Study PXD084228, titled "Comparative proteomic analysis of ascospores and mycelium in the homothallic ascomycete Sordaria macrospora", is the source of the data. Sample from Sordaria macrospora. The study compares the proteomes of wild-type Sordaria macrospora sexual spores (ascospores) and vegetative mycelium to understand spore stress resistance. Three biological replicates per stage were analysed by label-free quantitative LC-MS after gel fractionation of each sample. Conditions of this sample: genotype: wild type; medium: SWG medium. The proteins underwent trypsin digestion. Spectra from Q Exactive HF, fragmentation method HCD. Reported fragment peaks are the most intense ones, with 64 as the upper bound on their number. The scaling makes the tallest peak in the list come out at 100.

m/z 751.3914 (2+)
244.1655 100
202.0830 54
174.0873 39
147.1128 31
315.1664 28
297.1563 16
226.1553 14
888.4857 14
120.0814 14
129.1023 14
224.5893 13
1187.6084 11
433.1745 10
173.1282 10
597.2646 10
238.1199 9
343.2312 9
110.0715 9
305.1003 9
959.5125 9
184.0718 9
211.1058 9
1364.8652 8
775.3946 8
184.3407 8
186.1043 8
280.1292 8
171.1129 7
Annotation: 129.1023 [y1-H2O], 147.1128 [y1], 174.0873 [a2], 184.0718 [b2-H2O], 202.0830 [b2], 226.1553 [y2-H2O], 244.1655 [y2], 297.1563 [b3-H2O], 315.1664 [b3], 343.2312 [y3], 433.1745 [int M(+15.99)GVE], 597.2646 [b6-NH3], 775.3946 [y7], 888.4857 [y8], 1187.6084 [y11]
Putative peptide: NSINNALM(+15.99)GVEVPK (0.99)
Calculated mass: 1500.7606 Da | Error: +5.1 ppm | Cleavages seen: 7 of 13 | Stretches of unproven order: N1-S2, N4-A6, M8-E11